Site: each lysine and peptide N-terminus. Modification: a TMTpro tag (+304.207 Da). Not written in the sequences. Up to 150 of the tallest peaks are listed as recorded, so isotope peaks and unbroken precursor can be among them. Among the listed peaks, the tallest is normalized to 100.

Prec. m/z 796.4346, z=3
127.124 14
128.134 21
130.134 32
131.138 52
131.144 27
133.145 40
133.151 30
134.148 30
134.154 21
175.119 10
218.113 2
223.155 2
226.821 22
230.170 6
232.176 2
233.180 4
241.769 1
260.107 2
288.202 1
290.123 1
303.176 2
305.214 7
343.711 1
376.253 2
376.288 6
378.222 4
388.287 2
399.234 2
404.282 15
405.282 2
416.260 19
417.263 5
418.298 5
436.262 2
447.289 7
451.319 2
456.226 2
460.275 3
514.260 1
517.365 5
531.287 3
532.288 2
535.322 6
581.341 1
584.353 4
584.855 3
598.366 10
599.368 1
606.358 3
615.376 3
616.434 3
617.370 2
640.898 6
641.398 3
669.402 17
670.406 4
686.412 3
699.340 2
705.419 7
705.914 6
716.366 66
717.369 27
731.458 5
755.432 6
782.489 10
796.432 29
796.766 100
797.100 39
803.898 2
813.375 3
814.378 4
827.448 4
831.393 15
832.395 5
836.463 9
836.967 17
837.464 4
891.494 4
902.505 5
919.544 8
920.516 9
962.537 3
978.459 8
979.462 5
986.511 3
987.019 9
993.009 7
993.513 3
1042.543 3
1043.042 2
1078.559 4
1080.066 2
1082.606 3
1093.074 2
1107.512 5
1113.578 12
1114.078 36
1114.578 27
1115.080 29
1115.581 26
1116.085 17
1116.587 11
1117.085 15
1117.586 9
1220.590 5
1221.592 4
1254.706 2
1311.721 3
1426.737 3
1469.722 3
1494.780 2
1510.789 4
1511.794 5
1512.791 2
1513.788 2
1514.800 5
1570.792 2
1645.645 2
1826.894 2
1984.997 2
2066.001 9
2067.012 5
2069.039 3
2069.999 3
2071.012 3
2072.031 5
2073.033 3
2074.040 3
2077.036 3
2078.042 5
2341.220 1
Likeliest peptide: VMAEKLEFN[+0.9840]GQDLQR (0.99)
Chemical formula: C92[13C]14H173N23[15N]4O32S | Theoretical neutral mass: 2386.2812 Da | Precursor mass error: +0.3 ppm | Explained intensity: 48% | Backbone bonds with an ion: 12 of 14 | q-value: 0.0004 | Observed mass: 2386.282 Da | Order taken from the database: E4-K5, G10-Q11
Fragment ions: 175.12 is y(1); 303.18 is y(2); 416.26 is y(3); 531.29 is y(4); 716.37 is y(6); 831.39 is y(7); 978.46 is y(8); 1107.51 is y(9); 1220.59 is y(10); 404.28 is b(1); 535.32 is b(2); 606.36 is b(3); 584.35 is b(5)(2+); 640.90 is b(6)(2+); 705.42 is b(7)(2+); 836.46 is b(9)(2+); 986.51 is b(12)(2+); 399.23 is y(3)-17; 514.26 is y(4)-17; 699.34 is y(6)-17; 813.38 is y(7)-18; 376.29 is a(1); 796.43 is precursor(3+); 305.21 is intact tag; 127.12 is reporter; 128.13 is reporter; 130.13 is reporter; 131.14 is reporter; 131.14 is reporter; 133.15 is reporter; 133.15 is reporter; 134.15 is reporter; 134.15 is reporter; 405.28 is b(1) 13C; 417.26 is y(3) 13C; 532.29 is y(4) 13C; 584.86 is b(5)(2+) 13C; 641.40 is b(6)(2+) 13C; 717.37 is y(6) 13C; 832.40 is y(7) 13C; 836.97 is b(9)(2+) 13C; 837.46 is b(9)(2+) 13C2; 979.46 is y(8) 13C; 1221.59 is y(10) 13C

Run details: The protein sample was treated with trypsin for digestion. Tandem mass spectra were obtained on Orbitrap Fusion Lumos.